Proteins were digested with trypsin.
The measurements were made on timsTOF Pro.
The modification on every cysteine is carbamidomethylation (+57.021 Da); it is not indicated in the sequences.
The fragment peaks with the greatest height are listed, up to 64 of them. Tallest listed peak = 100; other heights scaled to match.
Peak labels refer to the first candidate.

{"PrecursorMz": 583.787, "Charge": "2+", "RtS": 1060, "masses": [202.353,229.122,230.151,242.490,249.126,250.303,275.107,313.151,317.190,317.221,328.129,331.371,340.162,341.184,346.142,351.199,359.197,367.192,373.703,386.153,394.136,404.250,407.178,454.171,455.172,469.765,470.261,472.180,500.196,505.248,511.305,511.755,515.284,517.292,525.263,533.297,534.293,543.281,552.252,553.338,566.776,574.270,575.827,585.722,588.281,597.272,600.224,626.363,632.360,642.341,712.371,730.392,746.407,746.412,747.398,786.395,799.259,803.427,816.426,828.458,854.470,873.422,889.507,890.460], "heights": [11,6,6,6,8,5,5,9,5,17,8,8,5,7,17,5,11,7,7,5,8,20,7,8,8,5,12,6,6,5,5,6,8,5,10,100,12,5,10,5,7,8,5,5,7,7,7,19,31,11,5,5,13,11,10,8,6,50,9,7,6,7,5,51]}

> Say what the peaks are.
249.126: a(2), 317.221: y(3), 346.142: b(3)-H2O, 373.703: y(7)^2, 404.250: y(4), 515.284: y(5)-H2O, 533.297: y(5), 632.360: y(6), 746.407: y(7), 786.395: y(8)-NH3, 803.427: y(8), 873.422: y(9)-NH3, 890.460: y(9)

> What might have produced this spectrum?
1. EFSGNVESGLK (99%)

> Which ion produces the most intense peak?
The signal at m/z 533.297 is annotated y(5): the last 5 residues (ESGLK), charge 1+.